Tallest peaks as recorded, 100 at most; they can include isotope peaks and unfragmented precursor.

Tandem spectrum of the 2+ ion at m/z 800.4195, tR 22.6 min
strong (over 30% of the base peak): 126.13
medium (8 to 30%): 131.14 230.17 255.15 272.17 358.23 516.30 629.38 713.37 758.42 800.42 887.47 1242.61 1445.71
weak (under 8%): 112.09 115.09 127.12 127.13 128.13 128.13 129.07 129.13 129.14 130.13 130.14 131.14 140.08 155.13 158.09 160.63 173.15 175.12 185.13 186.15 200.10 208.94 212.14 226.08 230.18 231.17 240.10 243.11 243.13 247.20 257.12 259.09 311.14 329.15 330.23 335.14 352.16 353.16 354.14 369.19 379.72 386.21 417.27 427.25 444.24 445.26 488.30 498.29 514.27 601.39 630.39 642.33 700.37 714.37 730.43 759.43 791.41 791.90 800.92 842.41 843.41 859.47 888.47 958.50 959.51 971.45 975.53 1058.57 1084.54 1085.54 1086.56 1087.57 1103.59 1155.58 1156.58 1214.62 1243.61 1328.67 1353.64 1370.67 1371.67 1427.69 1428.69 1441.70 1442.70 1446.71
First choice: [TMT6plex]-QSALEEAQQNPR
Assignment confidence: 0.99
Molecular formula: C63[13C]4H111N20[15N]O24 | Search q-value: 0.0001 | Organism: Homo sapiens | Precursor neutral mass: 1598.824 Da | Residues whose order the peaks leave open: none
Ion assignments: {"126.13": "reporter ion", "131.14": "reporter ion", "230.17": "intact tag", "800.42": "parent(2+)", "887.47": "b6", "255.15": "y2-NH3", "758.42": "b5", "713.37": "y6", "358.23": "b1", "1242.61": "y11", "629.38": "b4", "516.30": "b3", "272.17": "y2", "445.26": "b2", "330.23": "a1", "958.50": "b7", "800.92": "parent(2+) isotope", "842.41": "y7", "127.13": "reporter ion", "175.12": "y1", "369.19": "y3-NH3", "1084.54": "y9", "971.45": "y8", "1155.58": "y10", "1086.56": "b8", "158.09": "y1-NH3", "1243.61": "y11 isotope", "488.30": "a3", "130.14": "reporter ion", "130.13": "reporter ion", "128.13": "reporter ion", "129.14": "reporter ion", "129.13": "reporter ion", "417.27": "a2", "127.12": "reporter ion", "128.13": "reporter ion", "200.10": "AQ internal", "131.14": "reporter ion", "386.21": "y3", "759.43": "b5 isotope", "791.90": "parent-NH3(2+)", "859.47": "a6", "888.47": "b6 isotope", "185.13": "AL internal", "112.09": "Imm-R-NH3", "514.27": "y4", "601.39": "a4", "730.43": "a5", "1214.62": "b9", "642.33": "y5", "259.09": "EE internal", "311.14": "EAQ-H2O internal", "257.12": "QQ internal", "498.29": "b3-H2O", "243.11": "QN internal", "714.37": "y6 isotope", "1085.54": "y9 isotope", "427.25": "b2-H2O", "1156.58": "y10 isotope", "843.41": "y7 isotope", "243.13": "LE internal", "329.15": "EAQ internal", "1058.57": "a8", "1328.67": "b10", "630.39": "b4 isotope", "791.41": "parent-H2O(2+)", "1087.57": "b8 isotope", "231.17": "intact tag isotope", "959.51": "b7 isotope"}

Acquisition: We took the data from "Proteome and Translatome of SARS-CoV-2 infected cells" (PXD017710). The sample under study is from Homo sapiens. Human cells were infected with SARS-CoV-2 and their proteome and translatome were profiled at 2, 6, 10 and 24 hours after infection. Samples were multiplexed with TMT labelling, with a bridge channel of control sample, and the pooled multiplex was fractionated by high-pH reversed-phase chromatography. Sample conditions: run type: fraction series; material: cells; fraction: 1. Proteolysis was carried out with trypsin. Instrument used: Q Exactive HF. Fragmentation used: HCD.